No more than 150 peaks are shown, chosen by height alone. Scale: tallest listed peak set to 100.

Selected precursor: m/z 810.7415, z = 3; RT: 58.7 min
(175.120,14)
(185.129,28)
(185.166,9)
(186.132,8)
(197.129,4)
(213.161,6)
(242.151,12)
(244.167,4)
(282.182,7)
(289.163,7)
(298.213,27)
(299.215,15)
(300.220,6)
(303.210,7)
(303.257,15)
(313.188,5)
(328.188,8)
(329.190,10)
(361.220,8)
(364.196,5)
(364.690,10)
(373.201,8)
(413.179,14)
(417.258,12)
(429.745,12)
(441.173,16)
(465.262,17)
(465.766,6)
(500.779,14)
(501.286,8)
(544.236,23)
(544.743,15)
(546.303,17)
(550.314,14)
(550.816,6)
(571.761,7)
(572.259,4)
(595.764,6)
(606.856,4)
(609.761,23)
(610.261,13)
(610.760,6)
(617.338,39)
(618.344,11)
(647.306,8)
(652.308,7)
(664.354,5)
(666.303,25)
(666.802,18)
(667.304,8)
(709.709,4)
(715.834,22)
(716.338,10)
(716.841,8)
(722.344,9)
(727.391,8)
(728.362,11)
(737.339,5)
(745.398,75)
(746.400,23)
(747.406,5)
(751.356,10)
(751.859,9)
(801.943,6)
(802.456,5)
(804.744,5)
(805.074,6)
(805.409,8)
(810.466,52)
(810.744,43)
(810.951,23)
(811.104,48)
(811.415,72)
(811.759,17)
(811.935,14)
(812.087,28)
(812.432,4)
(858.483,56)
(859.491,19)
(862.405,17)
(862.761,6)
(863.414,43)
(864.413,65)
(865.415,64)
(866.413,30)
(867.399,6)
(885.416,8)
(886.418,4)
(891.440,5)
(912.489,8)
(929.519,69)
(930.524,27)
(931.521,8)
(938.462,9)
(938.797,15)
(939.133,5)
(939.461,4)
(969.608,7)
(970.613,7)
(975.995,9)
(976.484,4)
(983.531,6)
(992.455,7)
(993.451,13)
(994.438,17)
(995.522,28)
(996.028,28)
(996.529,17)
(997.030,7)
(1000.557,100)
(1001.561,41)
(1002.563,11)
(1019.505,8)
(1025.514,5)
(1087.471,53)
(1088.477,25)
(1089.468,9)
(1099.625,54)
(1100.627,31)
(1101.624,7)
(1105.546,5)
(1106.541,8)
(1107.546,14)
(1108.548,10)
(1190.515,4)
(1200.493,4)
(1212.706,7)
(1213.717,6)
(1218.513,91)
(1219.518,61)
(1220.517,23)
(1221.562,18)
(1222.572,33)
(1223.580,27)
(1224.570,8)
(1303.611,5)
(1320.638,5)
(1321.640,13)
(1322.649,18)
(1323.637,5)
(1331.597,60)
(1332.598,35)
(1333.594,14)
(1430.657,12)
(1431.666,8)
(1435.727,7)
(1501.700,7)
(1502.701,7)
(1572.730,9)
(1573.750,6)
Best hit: STDHPK[Propionyl]YSDMIVAAIQAEKNR, probability 80%
Annotation: 1000.557 (y9) | 1218.513 (b10) | 745.398 (y6) | 929.519 (y8) | 1219.518 (b10 13C) | 1331.597 (b11) | 858.483 (y7) | 1099.625 (y10) | 1087.471 (b9) | 810.744 (prec^3) | 1001.561 (y9 13C) | 617.338 (y5) | 1332.598 (b11 13C) | 1100.627 (y10 13C) | 996.028 (y17^2 13C) | 185.129 (int. AI) | 995.522 (y17^2) | 930.524 (y8 13C) | 1088.477 (b9 13C) | 666.303 (b11^2) | 746.400 (y6 13C) | 1220.517 (b10 13C2) | 609.761 (b10^2) | 544.236 (b9^2) | 715.834 (b12^2) | 859.491 (y7 13C) | 666.802 (b11^2 13C) | 465.262 (y8^2) | 996.529 (y17^2 13C2) | 546.303 (y4) | 441.173 (b4) | 1333.594 (b11 13C2) | 175.120 (y1) | 413.179 (a4) | 550.314 (y10^2) | 500.779 (y9^2) | 610.261 (b10^2 13C) | 242.151 (int. IQ) | 417.258 (y3) | 429.745 (y7^2) | 1430.657 (b12) | 728.362 (y6-17) | 1002.563 (y9 13C2) | 618.344 (y5 13C) | 751.356 (b13^2) | 364.690 (y6-17^2) | 716.338 (b12^2 13C) | 185.166 (int. IV-28) | 751.859 (b13^2 13C) | 722.344 (b6) | 1572.730 (b14) | 186.132 (int. AI 13C) | 885.416 (b7) | 931.521 (y8 13C2) | 373.201 (y6^2) | 1431.666 (b12 13C) | 727.391 (y6-18) | 647.306 (int. PK[Propionyl]YSD) | 667.304 (b11^2 13C2) | 501.286 (y9^2 13C) | 716.841 (b12^2 13C2) | 912.489 (y8-17) | 805.409 (prec-18^3 13C2) | 282.182 (int. PK[Propionyl]) | 289.163 (y2) | 1101.624 (y10 13C2) | 1501.700 (b13) | 1502.701 (b13 13C) | 997.030 (y17^2 13C3) | 1212.706 (y11) | 805.074 (prec-18^3 13C) | 610.760 (b10^2 13C2) | 213.161 (int. IV) | 465.766 (y8^2 13C) | 550.816 (y10^2 13C) | 983.531 (y9-17) | 1213.717 (y11 13C) | 867.399 (b7-18) | 313.188 (int. AIQ) | 364.196 (y6-18^2) | 804.744 (prec-18^3) | 747.406 (y6 13C2) | 1200.493 (b10-18) | 1190.515 (a10) | 886.418 (b7 13C) | 606.856 (y11^2) | 709.709 (y18^3)

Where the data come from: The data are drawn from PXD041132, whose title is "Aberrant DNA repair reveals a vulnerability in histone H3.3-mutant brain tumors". The specimen is from Homo sapiens. The sample: strain: U2OS; material: cells (histone gel bands from total extract). Proteins were subjected to digestion with trypsin. Instrument = Q Exactive HF; fragmentation = HCD.